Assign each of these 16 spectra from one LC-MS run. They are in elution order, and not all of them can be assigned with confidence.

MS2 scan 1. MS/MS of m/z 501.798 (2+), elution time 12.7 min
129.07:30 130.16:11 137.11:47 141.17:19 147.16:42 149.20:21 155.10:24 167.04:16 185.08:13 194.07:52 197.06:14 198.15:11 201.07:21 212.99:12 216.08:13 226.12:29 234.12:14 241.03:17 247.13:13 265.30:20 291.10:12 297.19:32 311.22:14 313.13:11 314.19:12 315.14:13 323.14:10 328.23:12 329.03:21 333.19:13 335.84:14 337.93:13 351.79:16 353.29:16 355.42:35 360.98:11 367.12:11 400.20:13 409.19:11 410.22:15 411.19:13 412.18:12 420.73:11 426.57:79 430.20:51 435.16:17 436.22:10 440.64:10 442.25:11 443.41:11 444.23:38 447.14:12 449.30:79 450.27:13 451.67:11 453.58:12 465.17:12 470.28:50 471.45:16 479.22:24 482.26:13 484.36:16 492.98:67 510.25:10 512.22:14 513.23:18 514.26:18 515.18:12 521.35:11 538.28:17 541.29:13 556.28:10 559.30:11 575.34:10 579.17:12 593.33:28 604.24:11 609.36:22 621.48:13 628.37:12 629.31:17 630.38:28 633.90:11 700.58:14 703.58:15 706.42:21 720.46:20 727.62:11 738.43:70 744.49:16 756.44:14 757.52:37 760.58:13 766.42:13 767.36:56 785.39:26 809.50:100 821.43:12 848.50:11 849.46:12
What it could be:
1) QEAK[+8.0142]QLAAK[+8.0142] (confidence 0.60)
Marked peaks:
  137.11 y(1)-H2O+
  155.10 y(1)+
  226.12 y(2)+
  241.03 b(2)-NH3+
  297.19 y(3)+
  410.22 y(4)+
  465.17 b(4)+
  492.98 precursor-H2O++
  538.28 y(5)+
  575.34 b(5)-H2O+
  593.33 b(5)+
  706.42 b(6)+
  848.50 b(8)+

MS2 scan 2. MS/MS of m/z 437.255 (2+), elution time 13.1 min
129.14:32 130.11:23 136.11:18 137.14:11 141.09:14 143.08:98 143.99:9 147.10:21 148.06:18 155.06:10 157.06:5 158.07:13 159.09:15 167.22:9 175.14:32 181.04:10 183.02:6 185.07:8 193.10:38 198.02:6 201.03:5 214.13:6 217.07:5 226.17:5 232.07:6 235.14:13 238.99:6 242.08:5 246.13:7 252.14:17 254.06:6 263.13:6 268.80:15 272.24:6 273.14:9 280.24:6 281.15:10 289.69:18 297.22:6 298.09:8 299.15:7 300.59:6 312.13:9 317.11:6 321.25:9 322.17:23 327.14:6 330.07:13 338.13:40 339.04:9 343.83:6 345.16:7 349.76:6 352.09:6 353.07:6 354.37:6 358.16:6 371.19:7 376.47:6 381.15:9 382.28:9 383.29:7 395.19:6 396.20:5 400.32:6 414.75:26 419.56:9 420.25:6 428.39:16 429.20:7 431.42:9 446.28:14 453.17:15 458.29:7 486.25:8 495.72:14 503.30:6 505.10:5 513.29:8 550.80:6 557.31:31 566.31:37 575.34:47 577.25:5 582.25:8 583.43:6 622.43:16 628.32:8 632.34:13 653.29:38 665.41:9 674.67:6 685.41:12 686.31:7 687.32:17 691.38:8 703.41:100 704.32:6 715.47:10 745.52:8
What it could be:
1) [+57.0215]-IKEEAVK (confidence 0.75)
Marked peaks:
  129.14 y(1)-H2O+
  143.08 a(1)+
  147.10 y(1)+
  246.13 y(2)+
  281.15 b(2)-H2O+
  400.32 a(3)+
  446.28 y(4)+
  557.31 b(4)+
  575.34 y(5)+
  628.32 b(5)+
  685.41 y(6)-H2O+
  703.41 y(6)+
  704.32 y(6)+ isotope

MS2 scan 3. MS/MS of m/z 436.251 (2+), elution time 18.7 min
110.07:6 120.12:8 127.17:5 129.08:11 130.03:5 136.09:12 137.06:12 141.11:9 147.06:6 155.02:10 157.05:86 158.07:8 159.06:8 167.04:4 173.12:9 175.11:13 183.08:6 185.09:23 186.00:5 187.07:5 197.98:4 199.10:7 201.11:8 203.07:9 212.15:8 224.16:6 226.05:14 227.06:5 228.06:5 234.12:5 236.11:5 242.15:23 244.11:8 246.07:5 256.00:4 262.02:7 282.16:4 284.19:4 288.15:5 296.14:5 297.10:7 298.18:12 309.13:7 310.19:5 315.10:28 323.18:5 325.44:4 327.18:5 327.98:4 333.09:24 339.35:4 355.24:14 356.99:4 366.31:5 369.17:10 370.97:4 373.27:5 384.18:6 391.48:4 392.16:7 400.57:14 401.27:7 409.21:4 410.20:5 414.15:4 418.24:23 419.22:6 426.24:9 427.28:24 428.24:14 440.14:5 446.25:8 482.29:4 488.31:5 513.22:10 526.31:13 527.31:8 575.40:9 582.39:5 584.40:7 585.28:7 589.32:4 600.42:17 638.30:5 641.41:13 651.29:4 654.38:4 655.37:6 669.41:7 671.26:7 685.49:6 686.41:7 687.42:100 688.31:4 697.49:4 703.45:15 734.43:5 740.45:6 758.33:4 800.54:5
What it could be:
1) AISSSAISK[+8.0142] (confidence 0.99)
Monoisotopic mass: 870.4902 Da
Bond coverage: 8 of 8
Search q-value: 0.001
Marked peaks:
  137.06 y(1)-H2O+
  155.02 y(1)+
  157.05 a(2)+
  167.04 b(2)-H2O+
  185.09 b(2)+
  242.15 y(2)+
  244.11 a(3)+
  355.24 y(3)+
  426.24 y(4)+
  427.28 precursor-H2O++
  446.25 b(5)+
  513.22 y(5)+
  600.42 y(6)+
  669.41 y(7)-H2O+
  687.42 y(7)+
  688.31 y(7)+ isotope
  800.54 y(8)+

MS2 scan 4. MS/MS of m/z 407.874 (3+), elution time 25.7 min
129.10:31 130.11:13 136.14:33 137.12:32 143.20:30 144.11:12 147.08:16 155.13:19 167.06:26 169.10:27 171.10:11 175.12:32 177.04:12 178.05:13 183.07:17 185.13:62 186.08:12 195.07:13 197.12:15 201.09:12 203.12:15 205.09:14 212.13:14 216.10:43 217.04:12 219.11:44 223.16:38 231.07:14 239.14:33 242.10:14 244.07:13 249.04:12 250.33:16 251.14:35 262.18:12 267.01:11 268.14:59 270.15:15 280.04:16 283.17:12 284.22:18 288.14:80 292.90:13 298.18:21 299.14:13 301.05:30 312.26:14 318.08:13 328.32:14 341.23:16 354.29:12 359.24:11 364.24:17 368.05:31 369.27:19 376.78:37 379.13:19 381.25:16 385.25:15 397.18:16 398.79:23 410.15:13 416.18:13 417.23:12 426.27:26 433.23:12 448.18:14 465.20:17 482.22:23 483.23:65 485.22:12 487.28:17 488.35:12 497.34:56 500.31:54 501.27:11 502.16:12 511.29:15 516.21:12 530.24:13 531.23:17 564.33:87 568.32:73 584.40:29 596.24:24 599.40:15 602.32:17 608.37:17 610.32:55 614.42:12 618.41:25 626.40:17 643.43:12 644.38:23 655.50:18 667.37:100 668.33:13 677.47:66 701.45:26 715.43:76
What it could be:
1) THEDIEAQIR[+10.0083] (confidence 0.90)
Monoisotopic mass: 1220.6025 Da
Bond coverage: 7 of 9
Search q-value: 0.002
Marked peaks:
  185.13 y(1)+
  239.14 b(2)+
  298.18 y(2)+
  398.79 b(7)++
  426.27 y(3)+
  465.20 b(4)-H2O+
  483.23 b(4)+
  497.34 y(4)+
  596.24 b(5)+
  626.40 y(5)+

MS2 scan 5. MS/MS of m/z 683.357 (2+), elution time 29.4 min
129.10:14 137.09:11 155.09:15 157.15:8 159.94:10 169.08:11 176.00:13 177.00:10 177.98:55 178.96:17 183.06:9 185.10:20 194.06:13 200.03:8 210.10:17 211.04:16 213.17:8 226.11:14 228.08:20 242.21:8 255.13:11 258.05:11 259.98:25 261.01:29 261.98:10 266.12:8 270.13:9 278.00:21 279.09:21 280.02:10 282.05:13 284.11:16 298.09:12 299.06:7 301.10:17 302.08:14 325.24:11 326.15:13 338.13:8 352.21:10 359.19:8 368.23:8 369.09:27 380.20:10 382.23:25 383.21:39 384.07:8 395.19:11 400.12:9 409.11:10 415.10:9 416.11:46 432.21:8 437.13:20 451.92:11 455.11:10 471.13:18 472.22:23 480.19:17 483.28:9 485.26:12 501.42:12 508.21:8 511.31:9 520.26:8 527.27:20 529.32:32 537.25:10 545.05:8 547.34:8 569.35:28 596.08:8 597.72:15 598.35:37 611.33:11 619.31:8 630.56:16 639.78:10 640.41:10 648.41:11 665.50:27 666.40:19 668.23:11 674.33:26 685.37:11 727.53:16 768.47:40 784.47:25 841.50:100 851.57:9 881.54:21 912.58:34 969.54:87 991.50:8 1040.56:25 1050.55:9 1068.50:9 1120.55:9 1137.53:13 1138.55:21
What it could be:
1) VQEQLGNDVVEK[+8.0142] (confidence 0.99)
Monoisotopic mass: 1364.7027 Da
Bond coverage: 6 of 11
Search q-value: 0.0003
Marked peaks:
  137.09 y(1)-H2O+
  155.09 y(1)+
  200.03 a(2)+
  210.10 b(2)-H2O+
  228.08 b(2)+
  266.12 y(2)-H2O+
  284.11 y(2)+
  383.21 y(3)+
  384.07 y(3)+ isotope
  432.21 y(8)-H2O++
  485.26 b(4)+
  598.35 b(5)+
  674.33 precursor-H2O++
  768.47 y(7)+
  881.54 y(8)+
  991.50 y(9)-H2O+
  1120.55 y(10)-H2O+
  1138.55 y(10)+

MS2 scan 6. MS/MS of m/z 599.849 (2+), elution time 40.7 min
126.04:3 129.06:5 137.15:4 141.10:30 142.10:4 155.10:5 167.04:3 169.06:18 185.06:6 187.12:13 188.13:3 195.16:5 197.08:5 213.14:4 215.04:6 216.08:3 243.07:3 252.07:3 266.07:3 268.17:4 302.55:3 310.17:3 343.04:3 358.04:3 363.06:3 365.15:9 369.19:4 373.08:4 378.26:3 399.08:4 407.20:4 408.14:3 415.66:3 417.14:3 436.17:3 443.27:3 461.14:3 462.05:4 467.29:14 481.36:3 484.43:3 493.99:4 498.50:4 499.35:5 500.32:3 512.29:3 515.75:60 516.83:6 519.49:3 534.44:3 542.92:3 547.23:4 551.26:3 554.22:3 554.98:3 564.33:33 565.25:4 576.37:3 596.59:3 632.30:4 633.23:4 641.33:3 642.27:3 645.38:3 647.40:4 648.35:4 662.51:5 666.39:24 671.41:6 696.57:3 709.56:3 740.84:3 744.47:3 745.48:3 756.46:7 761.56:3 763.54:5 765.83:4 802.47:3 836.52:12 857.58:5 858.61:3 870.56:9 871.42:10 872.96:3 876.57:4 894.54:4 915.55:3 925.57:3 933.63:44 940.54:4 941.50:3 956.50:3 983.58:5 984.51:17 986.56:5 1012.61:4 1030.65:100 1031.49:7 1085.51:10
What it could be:
1) APPPGLPAETIK[+8.0142] (confidence 0.99)
Monoisotopic mass: 1197.6849 Da
Bond coverage: 8 of 11
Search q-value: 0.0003
Marked peaks:
  137.15 y(1)-H2O+
  141.10 a(2)+
  155.10 y(1)+
  169.06 b(2)+
  266.07 b(3)+
  268.17 y(2)+
  369.19 y(3)+
  467.29 y(9)++
  515.75 y(10)++
  564.33 y(11)++
  648.35 y(6)-H2O+
  666.39 y(6)+
  761.56 y(7)-H2O+
  836.52 y(8)+
  915.55 y(9)-H2O+
  933.63 y(9)+
  1012.61 y(10)-H2O+
  1030.65 y(10)+
  1031.49 y(10)+ isotope

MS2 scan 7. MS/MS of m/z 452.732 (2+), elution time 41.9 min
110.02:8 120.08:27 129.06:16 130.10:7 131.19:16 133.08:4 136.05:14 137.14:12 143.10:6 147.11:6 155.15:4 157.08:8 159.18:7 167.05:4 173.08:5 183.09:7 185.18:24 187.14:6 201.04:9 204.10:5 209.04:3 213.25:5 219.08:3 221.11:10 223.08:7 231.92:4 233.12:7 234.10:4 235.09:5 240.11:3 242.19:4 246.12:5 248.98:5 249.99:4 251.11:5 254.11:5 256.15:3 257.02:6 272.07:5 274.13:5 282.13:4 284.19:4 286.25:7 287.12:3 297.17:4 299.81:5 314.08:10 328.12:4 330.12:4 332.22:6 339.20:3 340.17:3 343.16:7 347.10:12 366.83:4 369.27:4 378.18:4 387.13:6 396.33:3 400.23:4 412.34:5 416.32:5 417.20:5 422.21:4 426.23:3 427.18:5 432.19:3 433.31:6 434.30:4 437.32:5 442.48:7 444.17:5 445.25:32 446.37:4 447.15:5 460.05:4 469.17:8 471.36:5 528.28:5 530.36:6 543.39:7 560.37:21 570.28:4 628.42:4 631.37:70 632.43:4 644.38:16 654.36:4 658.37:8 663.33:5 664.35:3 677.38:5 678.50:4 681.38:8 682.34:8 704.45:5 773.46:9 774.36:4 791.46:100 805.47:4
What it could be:
1) IC[+57.0215]ADLFR[+10.0083] (confidence 0.50)
2) LC[+57.0215]ADLFR[+10.0083] (confidence 0.50)
Marked peaks, taking the likeliest candidate:
  120.08 imm(F)
  185.18 y(1)+
  256.15 b(2)-H2O+
  274.13 b(2)+
  332.22 y(2)+
  445.25 y(3)+
  446.37 y(3)+ isotope
  560.37 y(4)+
  631.37 y(5)+
  632.43 y(5)+ isotope
  773.46 y(6)-H2O+
  791.46 y(6)+

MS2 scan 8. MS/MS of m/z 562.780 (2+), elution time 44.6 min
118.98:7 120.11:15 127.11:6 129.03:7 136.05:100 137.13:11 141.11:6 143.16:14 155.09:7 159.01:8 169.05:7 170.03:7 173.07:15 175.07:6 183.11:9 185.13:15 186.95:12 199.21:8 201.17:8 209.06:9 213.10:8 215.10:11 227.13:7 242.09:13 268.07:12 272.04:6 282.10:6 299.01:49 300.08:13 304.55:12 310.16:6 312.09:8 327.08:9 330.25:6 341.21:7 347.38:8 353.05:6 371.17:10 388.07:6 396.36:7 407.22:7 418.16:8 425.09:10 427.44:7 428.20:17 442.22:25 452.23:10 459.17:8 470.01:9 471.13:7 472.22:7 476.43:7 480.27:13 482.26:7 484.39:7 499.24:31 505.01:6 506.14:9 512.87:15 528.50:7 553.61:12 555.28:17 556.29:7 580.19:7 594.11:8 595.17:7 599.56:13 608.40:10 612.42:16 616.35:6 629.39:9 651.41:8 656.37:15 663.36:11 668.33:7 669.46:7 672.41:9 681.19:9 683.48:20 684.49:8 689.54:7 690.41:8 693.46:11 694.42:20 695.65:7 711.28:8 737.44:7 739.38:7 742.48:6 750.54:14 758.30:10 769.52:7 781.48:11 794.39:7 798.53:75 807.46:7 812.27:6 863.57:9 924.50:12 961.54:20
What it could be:
1) YYDAIAC[+57.0215]LK[+8.0142] (confidence 0.99)
Monoisotopic mass: 1123.5463 Da
Bond coverage: 7 of 8
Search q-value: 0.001
Marked peaks:
  155.09 y(1)+
  299.01 a(2)+
  327.08 b(2)+
  428.20 y(3)+
  442.22 b(3)+
  482.26 y(4)-NH3+
  499.24 y(4)+
  608.40 b(5)-H2O+
  612.42 y(5)+
  683.48 y(6)+
  684.49 y(6)+ isotope
  781.48 y(7)-NH3+
  798.53 y(7)+
  961.54 y(8)+

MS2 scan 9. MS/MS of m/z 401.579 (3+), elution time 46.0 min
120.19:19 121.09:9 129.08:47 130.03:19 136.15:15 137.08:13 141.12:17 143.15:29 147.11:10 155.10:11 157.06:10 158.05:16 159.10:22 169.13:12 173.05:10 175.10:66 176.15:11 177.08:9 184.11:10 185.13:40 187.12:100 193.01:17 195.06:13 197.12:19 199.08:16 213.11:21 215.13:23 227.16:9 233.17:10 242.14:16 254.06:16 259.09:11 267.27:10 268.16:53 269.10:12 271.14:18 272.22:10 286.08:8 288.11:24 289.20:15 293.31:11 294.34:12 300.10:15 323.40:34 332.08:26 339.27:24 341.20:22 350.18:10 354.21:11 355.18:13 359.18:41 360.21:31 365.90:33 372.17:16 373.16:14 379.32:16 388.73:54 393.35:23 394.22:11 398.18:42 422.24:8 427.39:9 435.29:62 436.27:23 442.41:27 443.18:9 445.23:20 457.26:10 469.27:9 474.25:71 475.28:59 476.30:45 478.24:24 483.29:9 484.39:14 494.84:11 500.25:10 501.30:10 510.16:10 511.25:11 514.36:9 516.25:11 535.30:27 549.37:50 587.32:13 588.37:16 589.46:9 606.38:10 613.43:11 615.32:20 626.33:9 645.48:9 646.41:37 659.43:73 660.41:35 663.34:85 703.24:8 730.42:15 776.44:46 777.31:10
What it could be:
1) TLVLLGAHGVGR[+10.0083] (confidence 0.99)
Monoisotopic mass: 1201.7171 Da
Bond coverage: 10 of 11
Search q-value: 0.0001
Marked peaks:
  185.13 y(1)+
  187.12 a(2)+
  197.12 b(2)-H2O+
  215.13 b(2)+
  242.14 y(2)+
  268.16 y(5)++
  341.20 y(3)+
  388.73 y(8)++
  398.18 y(4)+
  427.39 b(4)+
  445.23 y(9)++
  494.84 y(10)++
  535.30 y(5)+
  606.38 y(6)+
  663.34 y(7)+
  776.44 y(8)+
  777.31 y(8)+ isotope

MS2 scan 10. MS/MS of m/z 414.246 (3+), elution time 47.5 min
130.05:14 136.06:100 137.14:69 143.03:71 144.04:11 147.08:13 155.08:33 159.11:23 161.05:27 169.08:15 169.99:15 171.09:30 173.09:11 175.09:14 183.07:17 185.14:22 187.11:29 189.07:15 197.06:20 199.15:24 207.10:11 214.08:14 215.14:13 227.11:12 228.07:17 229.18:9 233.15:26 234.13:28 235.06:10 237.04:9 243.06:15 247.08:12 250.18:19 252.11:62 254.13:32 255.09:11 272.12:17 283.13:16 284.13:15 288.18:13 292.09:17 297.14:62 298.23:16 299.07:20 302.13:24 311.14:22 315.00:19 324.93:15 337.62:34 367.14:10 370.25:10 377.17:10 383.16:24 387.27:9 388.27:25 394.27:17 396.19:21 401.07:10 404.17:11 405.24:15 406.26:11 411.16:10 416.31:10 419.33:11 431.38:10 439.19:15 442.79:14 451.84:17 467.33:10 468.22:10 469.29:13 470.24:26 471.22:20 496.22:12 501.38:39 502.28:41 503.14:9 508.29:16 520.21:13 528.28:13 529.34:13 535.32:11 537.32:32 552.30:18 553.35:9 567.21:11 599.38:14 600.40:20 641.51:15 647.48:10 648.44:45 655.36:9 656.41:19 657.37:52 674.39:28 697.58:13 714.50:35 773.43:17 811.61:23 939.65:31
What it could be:
1) STIGAYFLK[+8.0142]PK[+8.0142] (confidence 0.99)
Monoisotopic mass: 1239.7198 Da
Bond coverage: 7 of 10
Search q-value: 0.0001
Marked peaks:
  136.06 imm(Y)
  155.08 y(1)+
  161.05 a(2)+
  171.09 b(2)-H2O+
  189.07 b(2)+
  234.13 y(2)-H2O+
  252.11 y(2)+
  297.14 b(6)++
  302.13 b(3)+
  324.93 y(5)++
  370.25 y(3)-H2O+
  388.27 y(3)+
  470.24 y(8)++
  501.38 y(4)+
  648.44 y(5)+
  939.65 y(8)+

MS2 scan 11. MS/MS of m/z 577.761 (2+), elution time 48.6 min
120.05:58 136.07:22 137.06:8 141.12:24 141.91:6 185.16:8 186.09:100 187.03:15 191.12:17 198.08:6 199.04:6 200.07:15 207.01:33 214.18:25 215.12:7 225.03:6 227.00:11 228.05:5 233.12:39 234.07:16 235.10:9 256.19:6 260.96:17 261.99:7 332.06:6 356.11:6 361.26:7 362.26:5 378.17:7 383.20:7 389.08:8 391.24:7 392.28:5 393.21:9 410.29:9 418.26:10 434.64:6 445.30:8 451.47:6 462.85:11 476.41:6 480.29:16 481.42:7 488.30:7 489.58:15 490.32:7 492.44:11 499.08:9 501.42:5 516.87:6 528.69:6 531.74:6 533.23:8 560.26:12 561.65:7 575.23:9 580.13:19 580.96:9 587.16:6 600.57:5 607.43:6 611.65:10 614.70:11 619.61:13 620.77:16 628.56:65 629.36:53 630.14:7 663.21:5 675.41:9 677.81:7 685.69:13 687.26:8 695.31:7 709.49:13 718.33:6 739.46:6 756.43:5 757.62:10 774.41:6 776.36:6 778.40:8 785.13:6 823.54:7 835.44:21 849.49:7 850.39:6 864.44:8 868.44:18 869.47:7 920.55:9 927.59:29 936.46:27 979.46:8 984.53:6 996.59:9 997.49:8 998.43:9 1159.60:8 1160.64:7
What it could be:
1) AFTC[+57.0215]DDLFR[+10.0083] (confidence 0.85)
Monoisotopic mass: 1153.5102 Da
Bond coverage: 7 of 8
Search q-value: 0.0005
Marked peaks:
  120.05 imm(F)
  185.16 y(1)+
  191.12 a(2)+
  332.06 y(2)+
  418.26 y(6)++
  445.30 y(3)+
  480.29 b(4)+
  481.42 b(4)+ isotope
  560.26 y(4)+
  675.41 y(5)+
  823.54 b(7)+
  835.44 y(6)+
  936.46 y(7)+

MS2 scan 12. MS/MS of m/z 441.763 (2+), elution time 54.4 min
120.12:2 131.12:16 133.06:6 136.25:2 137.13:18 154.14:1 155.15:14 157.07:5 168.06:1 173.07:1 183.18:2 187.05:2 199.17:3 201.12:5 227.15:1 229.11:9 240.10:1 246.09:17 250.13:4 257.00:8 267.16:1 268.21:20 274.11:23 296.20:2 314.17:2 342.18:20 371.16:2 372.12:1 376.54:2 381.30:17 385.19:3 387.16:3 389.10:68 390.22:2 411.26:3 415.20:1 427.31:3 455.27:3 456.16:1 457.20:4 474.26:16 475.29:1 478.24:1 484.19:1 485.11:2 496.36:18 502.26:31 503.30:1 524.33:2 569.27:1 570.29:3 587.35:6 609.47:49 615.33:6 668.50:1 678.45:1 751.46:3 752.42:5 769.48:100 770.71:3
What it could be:
1) IC[+57.0215]LDILK[+8.0142] (confidence 0.98)
Monoisotopic mass: 881.5136 Da
Bond coverage: 6 of 6
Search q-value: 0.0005
Marked peaks:
  137.13 y(1)-H2O+
  155.15 y(1)+
  246.09 a(2)+
  250.13 y(2)-H2O+
  268.21 y(2)+
  274.11 b(2)+
  381.30 y(3)+
  385.19 y(6)++
  387.16 b(3)+
  474.26 a(4)+
  496.36 y(4)+
  502.26 b(4)+
  503.30 b(4)+ isotope
  587.35 a(5)+
  609.47 y(5)+
  615.33 b(5)+
  751.46 y(6)-H2O+
  752.42 y(6)-NH3+
  769.48 y(6)+

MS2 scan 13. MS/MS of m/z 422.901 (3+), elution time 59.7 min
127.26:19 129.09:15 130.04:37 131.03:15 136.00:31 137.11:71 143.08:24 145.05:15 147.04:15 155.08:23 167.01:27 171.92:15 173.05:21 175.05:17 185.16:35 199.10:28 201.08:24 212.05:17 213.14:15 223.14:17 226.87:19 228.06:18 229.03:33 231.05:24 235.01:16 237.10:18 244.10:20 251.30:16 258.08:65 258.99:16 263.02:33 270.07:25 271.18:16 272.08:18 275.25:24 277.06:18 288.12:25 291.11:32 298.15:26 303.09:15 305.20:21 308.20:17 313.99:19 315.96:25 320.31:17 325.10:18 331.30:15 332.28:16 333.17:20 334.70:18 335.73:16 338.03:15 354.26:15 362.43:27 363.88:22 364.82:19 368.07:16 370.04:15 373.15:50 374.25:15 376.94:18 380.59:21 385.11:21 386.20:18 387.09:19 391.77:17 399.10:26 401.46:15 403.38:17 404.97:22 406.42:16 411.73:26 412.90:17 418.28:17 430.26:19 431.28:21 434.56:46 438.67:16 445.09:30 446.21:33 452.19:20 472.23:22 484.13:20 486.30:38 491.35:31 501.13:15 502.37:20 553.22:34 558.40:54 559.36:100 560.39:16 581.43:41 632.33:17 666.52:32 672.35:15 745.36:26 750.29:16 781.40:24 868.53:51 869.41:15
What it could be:
1) DGIISDIFDK[+8.0142]K[+8.0142] (confidence 0.99)
Monoisotopic mass: 1265.6838 Da
Bond coverage: 8 of 10
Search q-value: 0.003
Marked peaks:
  137.11 y(1)-H2O+
  145.05 a(2)+
  155.08 y(1)+ or b(2)-H2O+
  173.05 b(2)+
  258.08 a(3)+
  291.11 y(2)+
  406.42 y(3)+
  431.28 b(8)++
  434.56 y(7)++
  486.30 b(5)+
  491.35 y(8)++
  553.22 y(4)+
  666.52 y(5)+
  781.40 y(6)+
  868.53 y(7)+
  869.41 y(7)+ isotope

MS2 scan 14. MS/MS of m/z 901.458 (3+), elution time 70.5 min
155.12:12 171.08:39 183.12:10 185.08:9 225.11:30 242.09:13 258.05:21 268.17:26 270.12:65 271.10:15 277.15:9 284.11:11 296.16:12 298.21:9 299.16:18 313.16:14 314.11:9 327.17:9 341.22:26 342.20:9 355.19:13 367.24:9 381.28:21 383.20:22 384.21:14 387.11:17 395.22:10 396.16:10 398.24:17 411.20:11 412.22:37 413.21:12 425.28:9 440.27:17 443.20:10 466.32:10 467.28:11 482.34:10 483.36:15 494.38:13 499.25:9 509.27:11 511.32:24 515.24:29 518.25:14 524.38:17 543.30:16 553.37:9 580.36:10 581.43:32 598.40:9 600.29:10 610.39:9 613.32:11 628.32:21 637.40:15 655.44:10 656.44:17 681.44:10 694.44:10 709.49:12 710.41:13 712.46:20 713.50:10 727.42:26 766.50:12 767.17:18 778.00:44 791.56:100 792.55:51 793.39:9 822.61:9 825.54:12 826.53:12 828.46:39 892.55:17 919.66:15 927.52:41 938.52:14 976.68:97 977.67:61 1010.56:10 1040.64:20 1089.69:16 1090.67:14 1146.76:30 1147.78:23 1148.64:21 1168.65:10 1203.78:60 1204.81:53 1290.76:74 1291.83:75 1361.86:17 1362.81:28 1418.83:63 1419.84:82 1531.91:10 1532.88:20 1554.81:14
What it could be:
1) YLLQYQEPIPC[+57.0215]EQLVTALC[+57.0215]DIK[+8.0142] (confidence 0.99)
Monoisotopic mass: 2701.3587 Da
Bond coverage: 15 of 21
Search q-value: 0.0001
Marked peaks:
  155.12 y(1)+
  268.17 y(2)+
  277.15 b(2)+
  383.20 y(3)+
  518.25 b(4)+
  543.30 y(4)+
  656.44 y(5)+
  681.44 b(5)+
  709.49 y(6)-H2O+
  710.41 y(6)-NH3+
  727.42 y(6)+
  778.00 y(13)++
  828.46 y(7)+
  927.52 y(8)+
  938.52 b(7)+
  1040.64 y(9)+
  1168.65 y(10)+
  1554.81 y(13)+

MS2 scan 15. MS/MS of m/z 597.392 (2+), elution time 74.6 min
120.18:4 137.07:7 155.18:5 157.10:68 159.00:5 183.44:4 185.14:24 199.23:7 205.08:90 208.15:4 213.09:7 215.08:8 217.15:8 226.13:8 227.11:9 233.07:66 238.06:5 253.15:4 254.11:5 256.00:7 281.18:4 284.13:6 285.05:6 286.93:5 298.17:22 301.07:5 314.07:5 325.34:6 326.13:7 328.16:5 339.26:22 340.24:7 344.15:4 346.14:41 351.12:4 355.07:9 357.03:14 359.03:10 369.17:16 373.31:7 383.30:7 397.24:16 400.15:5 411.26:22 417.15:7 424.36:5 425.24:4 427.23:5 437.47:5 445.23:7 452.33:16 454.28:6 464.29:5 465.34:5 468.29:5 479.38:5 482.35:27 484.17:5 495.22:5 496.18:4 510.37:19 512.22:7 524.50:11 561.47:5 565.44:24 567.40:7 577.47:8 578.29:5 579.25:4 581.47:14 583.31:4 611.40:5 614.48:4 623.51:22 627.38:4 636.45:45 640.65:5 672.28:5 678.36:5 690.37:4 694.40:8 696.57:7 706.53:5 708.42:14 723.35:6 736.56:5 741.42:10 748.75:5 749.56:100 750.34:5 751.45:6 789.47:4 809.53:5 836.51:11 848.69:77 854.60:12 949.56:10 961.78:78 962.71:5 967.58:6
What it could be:
1) TMLVLALLLAK[+8.0142] (confidence 0.99)
Monoisotopic mass: 1192.7709 Da
Bond coverage: 9 of 10
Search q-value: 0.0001
Marked peaks:
  155.18 y(1)+
  205.08 a(2)+
  208.15 y(2)-H2O+
  215.08 b(2)-H2O+
  226.13 y(2)+
  233.07 b(2)+
  328.16 b(3)-H2O+
  339.26 y(3)+
  346.14 b(3)+
  427.23 b(4)-H2O+
  445.23 b(4)+
  452.33 y(4)+
  565.44 y(5)+
  611.40 b(6)-H2O+
  636.45 y(6)+
  749.56 y(7)+
  848.69 y(8)+
  961.78 y(9)+
  962.71 y(9)+ isotope

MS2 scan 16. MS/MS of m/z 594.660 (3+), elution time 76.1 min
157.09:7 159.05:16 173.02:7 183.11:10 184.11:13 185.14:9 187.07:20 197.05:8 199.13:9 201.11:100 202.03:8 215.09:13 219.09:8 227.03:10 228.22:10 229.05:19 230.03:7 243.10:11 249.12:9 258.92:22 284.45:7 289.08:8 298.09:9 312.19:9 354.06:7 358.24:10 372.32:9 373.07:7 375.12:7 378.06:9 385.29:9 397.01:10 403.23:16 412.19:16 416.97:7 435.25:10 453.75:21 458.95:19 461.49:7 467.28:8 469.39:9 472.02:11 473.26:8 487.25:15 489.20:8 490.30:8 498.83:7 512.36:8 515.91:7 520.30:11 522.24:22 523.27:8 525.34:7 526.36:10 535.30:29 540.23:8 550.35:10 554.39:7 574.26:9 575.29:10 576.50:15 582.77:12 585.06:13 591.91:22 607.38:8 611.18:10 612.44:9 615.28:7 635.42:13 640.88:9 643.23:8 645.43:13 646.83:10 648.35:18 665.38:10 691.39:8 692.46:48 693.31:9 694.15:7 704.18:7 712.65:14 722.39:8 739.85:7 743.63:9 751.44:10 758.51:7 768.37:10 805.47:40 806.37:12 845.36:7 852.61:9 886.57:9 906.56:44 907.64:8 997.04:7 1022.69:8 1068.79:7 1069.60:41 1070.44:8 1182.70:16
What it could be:
1) DLEEILYTLGLHLSR[+10.0083] (confidence 0.99)
Monoisotopic mass: 1780.9599 Da
Bond coverage: 12 of 14
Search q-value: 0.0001
Marked peaks:
  185.14 y(1)+
  201.11 a(2)+
  229.05 b(2)+
  358.24 b(3)+
  385.29 y(3)+
  403.23 y(7)++
  453.75 y(8)++
  487.25 b(4)+
  489.20 b(8)++
  522.24 y(4)+
  523.27 y(4)+ isotope
  535.30 y(9)++
  574.26 b(10)++
  591.91 y(10)++
  635.42 y(5)+
  648.35 y(11)++
  692.46 y(6)+
  693.31 y(6)+ isotope
  805.47 y(7)+
  806.37 y(7)+ isotope
  906.56 y(8)+
  907.64 y(8)+ isotope
  1069.60 y(9)+
  1070.44 y(9)+ isotope
  1182.70 y(10)+

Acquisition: This one is from Homo sapiens. Sample conditions: strain: HEK293 Flp-In T-REx; material: whole cell lysate; medium: SILAC DMEM high glucose with 10% dialyzed FBS; time: 72 h after siRNA transfection; silac mix: TRABD siRNA versus non-targeting siRNA. Protease: trypsin. How were the spectra acquired? On Orbitrap Ascend, using HCD. MS2 resolution: low (0.5 m/z tolerance).